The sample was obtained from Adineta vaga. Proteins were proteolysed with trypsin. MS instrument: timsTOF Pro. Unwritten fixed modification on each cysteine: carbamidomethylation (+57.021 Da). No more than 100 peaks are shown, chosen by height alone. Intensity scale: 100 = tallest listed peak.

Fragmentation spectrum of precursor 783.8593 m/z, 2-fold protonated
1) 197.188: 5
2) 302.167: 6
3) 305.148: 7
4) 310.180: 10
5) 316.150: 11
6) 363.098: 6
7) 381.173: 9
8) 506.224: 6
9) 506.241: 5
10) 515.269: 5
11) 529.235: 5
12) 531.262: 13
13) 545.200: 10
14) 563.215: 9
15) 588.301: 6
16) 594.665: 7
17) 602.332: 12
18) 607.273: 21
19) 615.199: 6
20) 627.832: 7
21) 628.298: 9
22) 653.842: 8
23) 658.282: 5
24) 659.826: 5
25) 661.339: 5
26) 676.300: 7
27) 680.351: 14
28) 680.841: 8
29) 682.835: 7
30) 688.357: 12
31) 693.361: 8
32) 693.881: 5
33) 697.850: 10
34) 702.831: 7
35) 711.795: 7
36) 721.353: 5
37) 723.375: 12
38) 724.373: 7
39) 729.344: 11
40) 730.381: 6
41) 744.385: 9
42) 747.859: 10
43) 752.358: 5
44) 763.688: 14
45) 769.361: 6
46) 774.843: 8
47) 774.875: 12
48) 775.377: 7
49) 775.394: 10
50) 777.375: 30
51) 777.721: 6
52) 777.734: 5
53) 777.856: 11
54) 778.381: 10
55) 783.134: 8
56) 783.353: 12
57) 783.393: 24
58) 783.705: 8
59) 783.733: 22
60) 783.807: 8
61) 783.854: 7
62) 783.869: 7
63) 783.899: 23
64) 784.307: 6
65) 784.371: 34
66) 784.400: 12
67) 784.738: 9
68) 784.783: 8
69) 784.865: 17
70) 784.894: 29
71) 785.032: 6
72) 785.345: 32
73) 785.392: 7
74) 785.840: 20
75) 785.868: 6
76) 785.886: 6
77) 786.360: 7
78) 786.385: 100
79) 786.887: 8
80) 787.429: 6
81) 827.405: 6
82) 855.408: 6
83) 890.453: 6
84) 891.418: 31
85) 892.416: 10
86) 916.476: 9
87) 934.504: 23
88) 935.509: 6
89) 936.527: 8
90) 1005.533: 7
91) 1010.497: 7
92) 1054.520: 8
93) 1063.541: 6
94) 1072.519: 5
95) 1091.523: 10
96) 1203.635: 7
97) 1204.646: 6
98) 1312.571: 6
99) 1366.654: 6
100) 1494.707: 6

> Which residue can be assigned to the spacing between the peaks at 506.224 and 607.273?
The spacing comes out at 101.049. That corresponds to threonine (T), residue mass 101.048.

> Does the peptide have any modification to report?
No modifications to list.

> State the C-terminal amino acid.
R = arginine.

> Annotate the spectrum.
506.224 = y4, 607.273 = y5 +T, 777.375 = y7 +GL, 891.418 = y8 +N, 1091.523 = y10 +SL, 682.835 = y12^2 +LC, 316.150 = b3 +SDL, 563.215 = b5 +CS, 676.300 = b6 +L, 545.200 = b5-H2O, 658.282 = b6-H2O, 774.843 = p-H2O^2, 783.854 = p^2, 892.416 = y8 M+1

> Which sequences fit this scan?
SDLCSLNGLTDESR - very strong

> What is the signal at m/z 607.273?
mz=607.273; ion=y5; description=the last 5 residues (TDESR), charge 1+